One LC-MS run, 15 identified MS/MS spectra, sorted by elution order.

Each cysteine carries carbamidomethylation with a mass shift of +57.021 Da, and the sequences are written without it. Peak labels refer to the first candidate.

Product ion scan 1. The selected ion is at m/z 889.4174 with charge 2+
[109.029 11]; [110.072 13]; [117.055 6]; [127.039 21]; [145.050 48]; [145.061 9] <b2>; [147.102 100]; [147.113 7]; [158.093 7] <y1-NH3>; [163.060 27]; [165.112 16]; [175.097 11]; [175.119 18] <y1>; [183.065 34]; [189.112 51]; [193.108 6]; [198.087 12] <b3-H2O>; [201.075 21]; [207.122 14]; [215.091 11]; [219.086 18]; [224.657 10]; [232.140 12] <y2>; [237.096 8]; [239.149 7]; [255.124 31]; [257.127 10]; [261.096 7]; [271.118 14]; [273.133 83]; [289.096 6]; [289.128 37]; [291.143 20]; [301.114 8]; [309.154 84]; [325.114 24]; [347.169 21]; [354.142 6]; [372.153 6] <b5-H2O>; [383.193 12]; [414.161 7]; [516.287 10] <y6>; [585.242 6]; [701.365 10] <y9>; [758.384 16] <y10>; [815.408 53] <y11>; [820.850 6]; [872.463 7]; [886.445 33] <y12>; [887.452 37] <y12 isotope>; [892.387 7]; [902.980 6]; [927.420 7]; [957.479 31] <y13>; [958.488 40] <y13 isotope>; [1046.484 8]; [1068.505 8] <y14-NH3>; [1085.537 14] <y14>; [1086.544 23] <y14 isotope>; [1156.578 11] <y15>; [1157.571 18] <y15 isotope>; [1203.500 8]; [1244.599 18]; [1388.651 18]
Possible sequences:
1) GSASSGSSAQAAGGGGAGGGLGR with an M+1 precursor (99%)
Molecular formula: C67H113N27O30
Theoretical neutral mass: 1775.8147 Da
Protein match: Uncharacterized protein (CHLRE_13g562250v5, A0A2K3CZ11)
Residues: 764-786
Protein's organism: Chlamydomonas reinhardtii

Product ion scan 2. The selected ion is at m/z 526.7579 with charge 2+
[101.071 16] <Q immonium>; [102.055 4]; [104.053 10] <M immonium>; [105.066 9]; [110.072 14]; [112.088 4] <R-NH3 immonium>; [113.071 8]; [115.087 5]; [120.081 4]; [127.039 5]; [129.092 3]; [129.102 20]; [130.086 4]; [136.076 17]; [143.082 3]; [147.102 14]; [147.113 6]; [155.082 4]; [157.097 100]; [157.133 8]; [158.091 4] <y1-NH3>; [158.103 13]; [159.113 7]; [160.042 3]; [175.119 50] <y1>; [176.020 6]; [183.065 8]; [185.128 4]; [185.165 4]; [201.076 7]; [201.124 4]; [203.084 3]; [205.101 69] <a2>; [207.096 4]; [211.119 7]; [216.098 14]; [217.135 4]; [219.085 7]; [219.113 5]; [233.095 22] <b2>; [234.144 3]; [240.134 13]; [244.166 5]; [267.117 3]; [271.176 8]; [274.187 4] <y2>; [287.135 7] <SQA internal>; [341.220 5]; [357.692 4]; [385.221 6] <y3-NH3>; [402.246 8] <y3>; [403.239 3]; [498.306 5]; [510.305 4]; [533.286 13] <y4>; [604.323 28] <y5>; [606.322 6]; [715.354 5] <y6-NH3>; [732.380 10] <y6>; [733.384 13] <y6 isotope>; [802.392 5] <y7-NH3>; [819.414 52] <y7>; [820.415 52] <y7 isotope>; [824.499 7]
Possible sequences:
1) TMSQAMQVR with an M+1 precursor (99%)
Molecular formula: C41H74N14O14S2
Theoretical neutral mass: 1050.4950 Da
Protein match: EF-hand domain-containing protein (CHLRE_14g609202v5, A0A2K3CX80)
Residues: 40-48
Protein's organism: Chlamydomonas reinhardtii

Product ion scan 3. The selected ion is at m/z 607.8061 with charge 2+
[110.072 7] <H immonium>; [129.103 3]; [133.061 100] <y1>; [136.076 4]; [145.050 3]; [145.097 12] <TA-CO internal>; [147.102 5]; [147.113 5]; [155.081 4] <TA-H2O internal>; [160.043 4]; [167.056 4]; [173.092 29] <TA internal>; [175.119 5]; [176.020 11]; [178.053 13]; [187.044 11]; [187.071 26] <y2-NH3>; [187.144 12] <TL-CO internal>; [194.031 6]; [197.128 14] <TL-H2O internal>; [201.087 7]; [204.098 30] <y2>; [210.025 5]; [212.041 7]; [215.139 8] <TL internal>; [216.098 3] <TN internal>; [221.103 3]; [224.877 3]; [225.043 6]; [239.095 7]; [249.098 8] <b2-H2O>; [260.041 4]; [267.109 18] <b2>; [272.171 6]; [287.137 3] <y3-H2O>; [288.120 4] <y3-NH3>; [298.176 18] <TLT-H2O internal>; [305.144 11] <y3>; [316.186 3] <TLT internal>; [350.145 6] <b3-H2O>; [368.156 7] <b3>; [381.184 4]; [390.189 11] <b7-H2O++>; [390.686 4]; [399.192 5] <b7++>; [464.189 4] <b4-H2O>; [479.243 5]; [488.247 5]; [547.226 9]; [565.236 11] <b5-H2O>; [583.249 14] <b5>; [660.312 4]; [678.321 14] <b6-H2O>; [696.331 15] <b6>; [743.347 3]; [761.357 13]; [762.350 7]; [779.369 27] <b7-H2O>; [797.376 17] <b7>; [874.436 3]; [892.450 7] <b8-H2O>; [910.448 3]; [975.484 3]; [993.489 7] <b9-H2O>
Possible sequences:
1) EHTNTLTITAN (99%)
Molecular formula: C50H83N15O20
Theoretical neutral mass: 1213.5939 Da
Protein match: AAA+ ATPase domain-containing protein (CHLRE_17g747247v5, A0A2K3CS49)
Residues: 1664-1674
Protein's organism: Chlamydomonas reinhardtii
Peptide ends: one end was not made by the enzyme

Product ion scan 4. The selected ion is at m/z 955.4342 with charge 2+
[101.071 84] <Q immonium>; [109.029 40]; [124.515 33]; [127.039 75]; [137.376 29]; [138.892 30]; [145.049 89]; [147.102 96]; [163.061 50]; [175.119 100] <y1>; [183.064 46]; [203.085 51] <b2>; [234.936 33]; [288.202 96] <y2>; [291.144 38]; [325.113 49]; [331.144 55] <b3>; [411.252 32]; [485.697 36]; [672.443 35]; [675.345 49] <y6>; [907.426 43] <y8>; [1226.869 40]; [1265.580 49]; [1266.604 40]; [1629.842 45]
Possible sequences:
1) AMQADQGGGSVMTSGQDIR with an M+1 precursor (90%)
Molecular formula: C74H125N25O30S2
Theoretical neutral mass: 1907.8466 Da
Protein match: Uncharacterized protein (CHLRE_09g395769v5, A0A2K3DEL0)
Residues: 298-316
Protein's organism: Chlamydomonas reinhardtii

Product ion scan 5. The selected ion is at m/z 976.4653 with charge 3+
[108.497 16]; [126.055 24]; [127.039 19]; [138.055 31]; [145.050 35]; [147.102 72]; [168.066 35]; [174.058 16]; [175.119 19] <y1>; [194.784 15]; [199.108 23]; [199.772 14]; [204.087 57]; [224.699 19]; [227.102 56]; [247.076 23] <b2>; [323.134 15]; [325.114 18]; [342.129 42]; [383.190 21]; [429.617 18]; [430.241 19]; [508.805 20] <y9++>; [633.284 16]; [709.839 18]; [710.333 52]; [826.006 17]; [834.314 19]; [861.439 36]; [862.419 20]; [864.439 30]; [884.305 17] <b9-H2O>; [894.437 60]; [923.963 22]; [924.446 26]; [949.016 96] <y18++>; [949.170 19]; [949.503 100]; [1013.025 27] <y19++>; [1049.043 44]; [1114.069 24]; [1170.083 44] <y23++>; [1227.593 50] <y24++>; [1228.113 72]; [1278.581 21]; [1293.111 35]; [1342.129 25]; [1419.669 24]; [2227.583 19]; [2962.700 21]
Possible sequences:
1) MDPEDGGEAQPTAQHSTASPPTVPRPPR with an M+1 precursor (90%)
Molecular formula: C122H192N38O44S
Theoretical neutral mass: 2925.3675 Da
Protein match: Uncharacterized protein (CHLRE_09g389150v5, A0A2K3DDM6)
Residues: 388-415
Protein's organism: Chlamydomonas reinhardtii

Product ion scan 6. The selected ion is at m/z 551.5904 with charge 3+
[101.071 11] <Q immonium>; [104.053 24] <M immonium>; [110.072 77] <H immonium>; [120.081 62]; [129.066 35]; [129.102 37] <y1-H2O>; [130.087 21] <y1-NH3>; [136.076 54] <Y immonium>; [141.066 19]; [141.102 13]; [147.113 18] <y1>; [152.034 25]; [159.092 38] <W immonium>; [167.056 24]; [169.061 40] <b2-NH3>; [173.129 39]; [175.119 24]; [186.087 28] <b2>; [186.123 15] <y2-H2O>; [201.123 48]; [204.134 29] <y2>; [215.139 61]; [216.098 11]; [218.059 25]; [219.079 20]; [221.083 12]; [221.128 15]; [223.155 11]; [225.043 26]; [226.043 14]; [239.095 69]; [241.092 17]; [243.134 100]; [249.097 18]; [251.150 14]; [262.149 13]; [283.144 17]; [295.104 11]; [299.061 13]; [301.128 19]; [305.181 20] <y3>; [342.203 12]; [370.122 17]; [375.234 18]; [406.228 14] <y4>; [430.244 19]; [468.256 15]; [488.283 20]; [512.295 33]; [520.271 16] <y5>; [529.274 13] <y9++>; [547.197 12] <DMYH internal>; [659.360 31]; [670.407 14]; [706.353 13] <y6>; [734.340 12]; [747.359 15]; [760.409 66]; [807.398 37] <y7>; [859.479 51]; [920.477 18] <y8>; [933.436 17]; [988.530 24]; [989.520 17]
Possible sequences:
1) GQDMYHITWNTTGK with an M+1 precursor (99%)
Molecular formula: C72H106N20O23S
Theoretical neutral mass: 1650.7460 Da
Protein match: Dynein axonemal heavy chain 7 (CHLRE_05g244250v5, A0A2K3DSC5)
Residues: 282-295
Protein's organism: Chlamydomonas reinhardtii

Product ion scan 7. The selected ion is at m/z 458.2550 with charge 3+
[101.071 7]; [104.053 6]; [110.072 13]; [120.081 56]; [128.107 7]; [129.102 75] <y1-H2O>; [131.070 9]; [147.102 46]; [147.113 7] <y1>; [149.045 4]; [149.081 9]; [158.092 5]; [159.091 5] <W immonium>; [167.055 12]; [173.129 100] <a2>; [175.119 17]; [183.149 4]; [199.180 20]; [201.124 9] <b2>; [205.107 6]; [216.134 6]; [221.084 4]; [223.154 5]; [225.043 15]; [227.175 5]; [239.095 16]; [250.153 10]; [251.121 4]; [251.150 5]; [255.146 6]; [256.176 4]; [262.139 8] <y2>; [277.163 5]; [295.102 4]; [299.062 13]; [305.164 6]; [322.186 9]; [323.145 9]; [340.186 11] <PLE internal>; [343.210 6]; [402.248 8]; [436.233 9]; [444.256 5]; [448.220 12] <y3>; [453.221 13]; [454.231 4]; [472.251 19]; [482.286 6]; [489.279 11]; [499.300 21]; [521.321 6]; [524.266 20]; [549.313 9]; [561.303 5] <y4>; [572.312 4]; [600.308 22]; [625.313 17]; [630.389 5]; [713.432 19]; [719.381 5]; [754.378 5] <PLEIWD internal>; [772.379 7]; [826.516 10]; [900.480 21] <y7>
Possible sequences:
1) SIGSKPLEIWDK (85%)
2) other (15%)
Molecular formula: C63H101N15O19
Theoretical neutral mass: 1371.7398 Da
Protein match: Cilia- and flagella-associated protein 20 (CFAP20, A8IU92)
Residues: 16-27
Protein's organism: Chlamydomonas reinhardtii
Peptide ends: one end was not made by the enzyme

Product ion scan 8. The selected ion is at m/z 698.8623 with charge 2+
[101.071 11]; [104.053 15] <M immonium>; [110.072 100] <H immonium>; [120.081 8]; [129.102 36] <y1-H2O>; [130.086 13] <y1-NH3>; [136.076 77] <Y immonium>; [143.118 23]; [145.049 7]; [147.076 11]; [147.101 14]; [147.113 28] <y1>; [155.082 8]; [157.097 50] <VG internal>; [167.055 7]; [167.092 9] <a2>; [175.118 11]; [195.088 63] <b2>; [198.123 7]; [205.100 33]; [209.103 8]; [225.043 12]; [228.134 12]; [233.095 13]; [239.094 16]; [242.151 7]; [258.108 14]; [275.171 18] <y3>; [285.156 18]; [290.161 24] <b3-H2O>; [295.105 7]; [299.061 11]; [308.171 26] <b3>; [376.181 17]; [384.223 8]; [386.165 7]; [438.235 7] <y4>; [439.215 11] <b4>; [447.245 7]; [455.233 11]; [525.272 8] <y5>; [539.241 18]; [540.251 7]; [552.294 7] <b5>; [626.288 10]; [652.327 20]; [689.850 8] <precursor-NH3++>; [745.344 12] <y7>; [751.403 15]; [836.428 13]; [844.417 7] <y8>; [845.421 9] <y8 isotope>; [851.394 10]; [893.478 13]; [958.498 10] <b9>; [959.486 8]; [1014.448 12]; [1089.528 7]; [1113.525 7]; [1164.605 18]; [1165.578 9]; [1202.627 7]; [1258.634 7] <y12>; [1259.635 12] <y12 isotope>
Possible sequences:
1) HGLMLVGYSYGAK with an M+1 precursor (99%)
Molecular formula: C64H98N16O17S
Theoretical neutral mass: 1394.7017 Da
Protein match: Dynein axonemal heavy chain 7 (CHLRE_05g244250v5, A0A2K3DSC5)
Residues: 1883-1895
Protein's organism: Chlamydomonas reinhardtii

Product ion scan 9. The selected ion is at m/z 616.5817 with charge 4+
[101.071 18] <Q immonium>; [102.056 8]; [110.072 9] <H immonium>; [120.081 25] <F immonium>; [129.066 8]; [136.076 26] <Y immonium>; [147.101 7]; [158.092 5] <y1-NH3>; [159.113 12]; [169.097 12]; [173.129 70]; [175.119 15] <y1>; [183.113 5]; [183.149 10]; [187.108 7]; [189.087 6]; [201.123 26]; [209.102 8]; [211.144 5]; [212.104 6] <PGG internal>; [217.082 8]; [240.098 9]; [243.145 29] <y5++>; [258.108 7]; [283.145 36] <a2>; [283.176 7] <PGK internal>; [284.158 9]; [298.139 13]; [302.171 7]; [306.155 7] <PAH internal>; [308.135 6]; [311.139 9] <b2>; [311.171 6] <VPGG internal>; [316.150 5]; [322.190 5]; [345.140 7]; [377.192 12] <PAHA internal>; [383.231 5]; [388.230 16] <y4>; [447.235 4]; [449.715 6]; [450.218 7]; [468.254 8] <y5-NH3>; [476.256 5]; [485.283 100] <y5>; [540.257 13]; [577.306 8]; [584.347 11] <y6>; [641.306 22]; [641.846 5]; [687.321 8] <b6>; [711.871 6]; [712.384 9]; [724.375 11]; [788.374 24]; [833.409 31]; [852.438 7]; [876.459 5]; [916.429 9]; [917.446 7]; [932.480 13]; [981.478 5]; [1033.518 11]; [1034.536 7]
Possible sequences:
1) YFPAHAPGKPIALNDGTQVPGGVR with an M+1 precursor (90%)
Molecular formula: C112H172N32O31
Theoretical neutral mass: 2461.2866 Da
Protein match: EML-like second beta-propeller domain-containing protein (CHLRE_06g303400v5, A0A2K3DR49)
Residues: 984-1007
Protein's organism: Chlamydomonas reinhardtii

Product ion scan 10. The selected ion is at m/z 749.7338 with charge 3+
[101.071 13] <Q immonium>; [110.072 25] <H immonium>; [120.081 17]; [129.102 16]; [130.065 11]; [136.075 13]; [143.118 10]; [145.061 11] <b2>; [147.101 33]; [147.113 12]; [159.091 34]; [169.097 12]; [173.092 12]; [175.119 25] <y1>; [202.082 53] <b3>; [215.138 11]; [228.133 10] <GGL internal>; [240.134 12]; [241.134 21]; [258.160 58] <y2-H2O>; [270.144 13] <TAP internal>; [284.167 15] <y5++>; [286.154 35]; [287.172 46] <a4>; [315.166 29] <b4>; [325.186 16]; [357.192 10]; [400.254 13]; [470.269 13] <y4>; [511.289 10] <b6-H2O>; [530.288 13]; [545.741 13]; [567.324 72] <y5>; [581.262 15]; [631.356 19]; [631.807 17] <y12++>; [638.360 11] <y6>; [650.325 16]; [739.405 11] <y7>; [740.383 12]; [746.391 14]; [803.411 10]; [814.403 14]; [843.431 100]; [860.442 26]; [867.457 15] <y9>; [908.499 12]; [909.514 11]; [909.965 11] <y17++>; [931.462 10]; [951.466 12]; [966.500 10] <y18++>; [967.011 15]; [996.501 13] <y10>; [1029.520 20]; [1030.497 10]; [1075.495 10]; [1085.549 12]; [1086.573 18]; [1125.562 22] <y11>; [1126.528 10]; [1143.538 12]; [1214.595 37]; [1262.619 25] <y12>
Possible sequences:
1) SGGLLTLQTIHEEGATAPPPTR with an M+1 precursor (99%)
Molecular formula: C97H160N28O33
Theoretical neutral mass: 2245.1703 Da
Protein match: Uncharacterized protein (CHLRE_03g199871v5, A0A2K3DZJ7)
Residues: 912-933
Protein's organism: Chlamydomonas reinhardtii

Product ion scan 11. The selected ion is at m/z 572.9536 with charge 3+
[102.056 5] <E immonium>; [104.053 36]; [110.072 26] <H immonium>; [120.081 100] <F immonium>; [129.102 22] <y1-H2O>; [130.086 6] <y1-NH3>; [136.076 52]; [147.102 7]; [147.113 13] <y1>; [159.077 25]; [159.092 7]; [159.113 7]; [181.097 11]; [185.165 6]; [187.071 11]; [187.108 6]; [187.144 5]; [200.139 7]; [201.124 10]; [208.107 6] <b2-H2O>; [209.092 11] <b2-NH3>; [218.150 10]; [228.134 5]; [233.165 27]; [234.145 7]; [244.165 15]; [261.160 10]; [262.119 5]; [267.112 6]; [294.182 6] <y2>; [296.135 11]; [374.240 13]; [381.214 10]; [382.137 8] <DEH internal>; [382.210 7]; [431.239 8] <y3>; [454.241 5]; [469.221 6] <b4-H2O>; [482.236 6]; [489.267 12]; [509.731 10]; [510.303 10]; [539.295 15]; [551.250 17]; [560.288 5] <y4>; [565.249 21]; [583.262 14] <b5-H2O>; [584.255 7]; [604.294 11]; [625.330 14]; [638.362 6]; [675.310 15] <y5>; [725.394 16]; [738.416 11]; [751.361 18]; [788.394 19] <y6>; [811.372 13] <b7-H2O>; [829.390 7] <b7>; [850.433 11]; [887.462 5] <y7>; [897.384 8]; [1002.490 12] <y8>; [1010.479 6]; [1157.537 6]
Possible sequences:
1) QPFNNIDVLDEHFK with an M+1 precursor (99%)
Molecular formula: C78H114N20O24
Theoretical neutral mass: 1714.8315 Da
Protein match: Dynein axonemal heavy chain 7 (CHLRE_05g244250v5, A0A2K3DSC5)
Residues: 341-354
Protein's organism: Chlamydomonas reinhardtii

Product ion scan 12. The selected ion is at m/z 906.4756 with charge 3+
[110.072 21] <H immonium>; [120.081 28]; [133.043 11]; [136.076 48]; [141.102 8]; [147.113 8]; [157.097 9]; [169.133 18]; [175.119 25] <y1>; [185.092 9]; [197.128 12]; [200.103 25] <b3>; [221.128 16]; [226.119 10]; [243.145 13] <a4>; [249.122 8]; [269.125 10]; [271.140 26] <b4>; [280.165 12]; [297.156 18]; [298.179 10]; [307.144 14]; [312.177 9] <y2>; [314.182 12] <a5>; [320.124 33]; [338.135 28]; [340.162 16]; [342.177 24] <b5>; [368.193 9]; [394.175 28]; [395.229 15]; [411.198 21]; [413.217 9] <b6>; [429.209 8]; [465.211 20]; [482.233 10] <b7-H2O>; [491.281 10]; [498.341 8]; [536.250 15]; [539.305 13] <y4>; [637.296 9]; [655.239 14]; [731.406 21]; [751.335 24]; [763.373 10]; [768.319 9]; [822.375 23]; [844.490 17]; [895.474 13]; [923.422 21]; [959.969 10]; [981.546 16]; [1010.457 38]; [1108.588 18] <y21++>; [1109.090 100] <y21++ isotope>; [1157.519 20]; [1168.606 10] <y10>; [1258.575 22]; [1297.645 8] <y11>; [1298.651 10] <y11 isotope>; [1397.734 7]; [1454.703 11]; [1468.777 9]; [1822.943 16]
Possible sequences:
1) AAGAAASPPVTPSAVAVESTNEVVNIHR with an M+2 precursor (90%)
Molecular formula: C116H191N35O40
Theoretical neutral mass: 2714.3988 Da
Protein match: Fibrocystin-L (CHLRE_07g340450v5, A0A2K3DKH4)
Residues: 4766-4793
Protein's organism: Chlamydomonas reinhardtii

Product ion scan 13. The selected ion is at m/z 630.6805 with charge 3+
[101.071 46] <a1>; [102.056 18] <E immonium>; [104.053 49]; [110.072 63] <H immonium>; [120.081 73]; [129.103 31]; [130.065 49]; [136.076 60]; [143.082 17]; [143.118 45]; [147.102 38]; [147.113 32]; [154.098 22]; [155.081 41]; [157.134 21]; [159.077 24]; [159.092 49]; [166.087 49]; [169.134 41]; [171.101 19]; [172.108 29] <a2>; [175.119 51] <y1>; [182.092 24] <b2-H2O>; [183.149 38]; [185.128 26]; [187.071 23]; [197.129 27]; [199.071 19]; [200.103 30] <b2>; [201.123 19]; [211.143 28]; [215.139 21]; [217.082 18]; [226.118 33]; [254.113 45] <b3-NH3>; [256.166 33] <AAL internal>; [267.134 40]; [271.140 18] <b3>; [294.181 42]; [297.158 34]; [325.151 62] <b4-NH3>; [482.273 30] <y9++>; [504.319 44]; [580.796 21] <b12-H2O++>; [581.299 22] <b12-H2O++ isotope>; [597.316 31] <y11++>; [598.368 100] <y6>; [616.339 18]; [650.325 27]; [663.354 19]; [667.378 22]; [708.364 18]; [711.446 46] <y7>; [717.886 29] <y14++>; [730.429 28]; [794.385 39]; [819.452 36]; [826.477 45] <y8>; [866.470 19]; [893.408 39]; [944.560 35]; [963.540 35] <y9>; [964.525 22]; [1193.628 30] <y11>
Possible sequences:
1) QAAALAAVTEHDLPALAAR with an M+1 precursor (99%)
Molecular formula: C82H137N25O26
Theoretical neutral mass: 1888.0167 Da
Protein match: Uncharacterized protein (CHLRE_07g325751v5, A0A2K3DJH0)
Residues: 459-477
Protein's organism: Chlamydomonas reinhardtii

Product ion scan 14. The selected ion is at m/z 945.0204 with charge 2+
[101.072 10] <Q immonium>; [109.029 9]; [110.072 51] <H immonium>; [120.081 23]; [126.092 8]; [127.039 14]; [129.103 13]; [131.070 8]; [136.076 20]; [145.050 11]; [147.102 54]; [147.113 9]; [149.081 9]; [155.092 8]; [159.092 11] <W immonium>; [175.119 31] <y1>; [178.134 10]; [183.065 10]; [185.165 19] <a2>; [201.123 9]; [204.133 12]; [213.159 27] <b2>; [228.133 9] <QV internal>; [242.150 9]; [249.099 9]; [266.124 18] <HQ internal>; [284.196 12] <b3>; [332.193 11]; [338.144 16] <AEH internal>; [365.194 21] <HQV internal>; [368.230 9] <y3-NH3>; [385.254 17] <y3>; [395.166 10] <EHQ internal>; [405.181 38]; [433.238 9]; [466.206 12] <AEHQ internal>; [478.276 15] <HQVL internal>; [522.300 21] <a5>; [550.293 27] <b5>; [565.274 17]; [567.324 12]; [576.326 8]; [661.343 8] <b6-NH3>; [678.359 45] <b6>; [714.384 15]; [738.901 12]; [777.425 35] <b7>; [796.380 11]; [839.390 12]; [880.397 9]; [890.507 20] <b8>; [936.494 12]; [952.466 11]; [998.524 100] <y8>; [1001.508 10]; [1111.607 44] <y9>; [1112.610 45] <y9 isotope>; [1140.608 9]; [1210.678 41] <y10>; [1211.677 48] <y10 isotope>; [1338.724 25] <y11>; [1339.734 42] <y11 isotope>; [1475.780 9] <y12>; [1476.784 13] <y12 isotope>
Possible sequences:
1) LVAEHQVLPAWCVPLR with an M+1 precursor (99%)
Molecular formula: C87H138N24O21S
Theoretical neutral mass: 1887.0189 Da

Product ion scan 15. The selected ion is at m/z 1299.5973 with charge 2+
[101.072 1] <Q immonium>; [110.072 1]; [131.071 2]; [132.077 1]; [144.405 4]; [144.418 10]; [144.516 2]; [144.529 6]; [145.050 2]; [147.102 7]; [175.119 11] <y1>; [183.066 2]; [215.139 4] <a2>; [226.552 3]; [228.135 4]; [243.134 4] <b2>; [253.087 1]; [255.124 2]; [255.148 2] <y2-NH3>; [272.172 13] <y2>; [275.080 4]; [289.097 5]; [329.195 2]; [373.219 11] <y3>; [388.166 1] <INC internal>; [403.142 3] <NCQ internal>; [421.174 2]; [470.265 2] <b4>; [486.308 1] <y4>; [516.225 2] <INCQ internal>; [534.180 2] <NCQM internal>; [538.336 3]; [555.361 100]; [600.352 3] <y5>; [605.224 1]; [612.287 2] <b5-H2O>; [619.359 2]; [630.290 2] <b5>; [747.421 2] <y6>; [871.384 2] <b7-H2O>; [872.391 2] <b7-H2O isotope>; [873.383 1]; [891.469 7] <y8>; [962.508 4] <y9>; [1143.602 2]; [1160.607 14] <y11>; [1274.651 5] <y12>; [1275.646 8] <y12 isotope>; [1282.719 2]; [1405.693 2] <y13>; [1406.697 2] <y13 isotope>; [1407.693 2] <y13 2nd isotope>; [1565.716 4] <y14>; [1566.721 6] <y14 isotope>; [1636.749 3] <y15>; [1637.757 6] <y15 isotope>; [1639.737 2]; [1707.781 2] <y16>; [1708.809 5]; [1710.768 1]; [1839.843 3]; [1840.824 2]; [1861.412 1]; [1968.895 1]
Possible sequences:
1) EIINCQMAACMNPTAGSFNITPR with an M+2 precursor (99%)
Molecular formula: C107H174N32O35S4
Theoretical neutral mass: 2595.1702 Da

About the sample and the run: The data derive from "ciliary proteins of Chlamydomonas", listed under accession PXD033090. The sample was sourced from Chlamydomonas reinhardtii. Sample details: strain: 21gr (CC-1690, mt+); genotype: wild type; material: cilia. The proteins were cleaved with trypsin. The spectra come from Q Exactive HF, and fragmentation was by HCD.